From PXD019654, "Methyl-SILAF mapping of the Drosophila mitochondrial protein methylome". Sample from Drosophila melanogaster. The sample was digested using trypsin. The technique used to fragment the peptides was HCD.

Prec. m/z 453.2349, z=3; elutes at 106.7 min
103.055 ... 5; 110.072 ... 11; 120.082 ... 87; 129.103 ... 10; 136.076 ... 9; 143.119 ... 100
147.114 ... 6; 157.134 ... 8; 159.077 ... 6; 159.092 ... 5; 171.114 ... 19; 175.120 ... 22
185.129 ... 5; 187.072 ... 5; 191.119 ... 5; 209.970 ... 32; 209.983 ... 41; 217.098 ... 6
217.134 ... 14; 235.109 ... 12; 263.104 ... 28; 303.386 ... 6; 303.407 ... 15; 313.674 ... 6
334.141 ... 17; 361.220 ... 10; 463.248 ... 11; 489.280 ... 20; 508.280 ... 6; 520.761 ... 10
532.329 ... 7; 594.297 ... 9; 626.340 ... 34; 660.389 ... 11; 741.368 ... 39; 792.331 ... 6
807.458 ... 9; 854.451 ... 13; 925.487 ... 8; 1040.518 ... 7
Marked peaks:
* 175.120 = y1
* 361.220 = y3
* 489.280 = y4
* 626.340 = y5
* 313.674 = y5^2
* 741.368 = y6
* 854.451 = y7
* 925.487 = y8
* 463.248 = y8^2
* 1040.518 = y9
* 520.761 = y9^2
* 594.297 = y10^2
* 171.114 = b2
* 143.119 = a2
* 157.134 = internal-AL-CO
* 159.077 = internal-DA-CO
* 185.129 = internal-AL
* 187.072 = internal-DA
* 235.109 = internal-FD-CO
* 263.104 = internal-FD
* 334.141 = internal-FDA
* 110.072 = imm(H)
* 120.082 = imm(F)
Top hit: GLFDALDHQSVR
Probability: 0.99
Mods: none; Calculated mass: 1356.6786 Da; Precursor mass error: +3.1 ppm; From protein: Cytochrome c1, heme protein, mitochondrial (Cyt-c1, Q9VRL0); Position in protein: 81-92; Protein's organism: Drosophila melanogaster; Observed mass: 1356.683 Da; Order not fixed by the main ion series: G1-L2, S10-V11